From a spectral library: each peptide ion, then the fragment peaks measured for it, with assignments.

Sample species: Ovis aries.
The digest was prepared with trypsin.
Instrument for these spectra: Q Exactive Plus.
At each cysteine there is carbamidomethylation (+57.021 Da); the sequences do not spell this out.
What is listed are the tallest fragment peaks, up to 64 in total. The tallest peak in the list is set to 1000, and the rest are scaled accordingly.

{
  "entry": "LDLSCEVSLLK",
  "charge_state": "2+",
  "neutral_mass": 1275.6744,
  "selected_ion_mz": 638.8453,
  "m_z": [96.292, 101.071, 102.055, 104.053, 110.071, 120.081, 129.066, 129.102, 130.065, 130.086, 133.043, 136.076, 143.118, 147.113, 155.081, 159.092, 169.097, 169.133, 170.060, 171.113, 173.129, 175.119, 183.112, 183.149, 185.164, 187.071, 187.144, 189.123, 197.128, 201.123, 215.139, 217.133, 226.119, 229.118, 244.092, 245.128, 246.128, 260.196, 270.144, 310.176, 325.149, 345.086, 373.279, 411.224, 460.312, 544.318, 559.378, 655.346, 657.404, 686.359, 688.422, 776.387, 802.398, 803.415, 820.462, 848.452, 849.444, 889.464, 906.449, 934.498, 935.485, 1047.591, 1048.570, 1163.597],
  "relInt": [121, 223, 255, 284, 831, 1000, 124, 633, 174, 249, 421, 684, 124, 661, 104, 258, 123, 148, 101, 101, 217, 387, 286, 108, 206, 136, 111, 102, 166, 766, 152, 231, 119, 840, 104, 254, 171, 178, 105, 108, 100, 200, 135, 239, 271, 169, 113, 350, 145, 160, 138, 113, 203, 113, 112, 199, 170, 119, 138, 132, 504, 110, 201, 162],
  "assignment": ["", "", "E immonium", "", "", "", "", "y1-H2O", "", "y1-NH3", "C(cam) immonium", "", "", "y1", "", "", "", "", "", "", "", "", "", "", "", "", "", "", "", "a2", "", "", "", "b2", "", "", "", "y2", "", "", "", "", "y3", "b4-H2O", "y4", "", "y5", "", "", "", "y6", "", "", "", "", "y7", "", "", "", "", "y8", "", "y9", "y10"]
}
Probability correct: 99%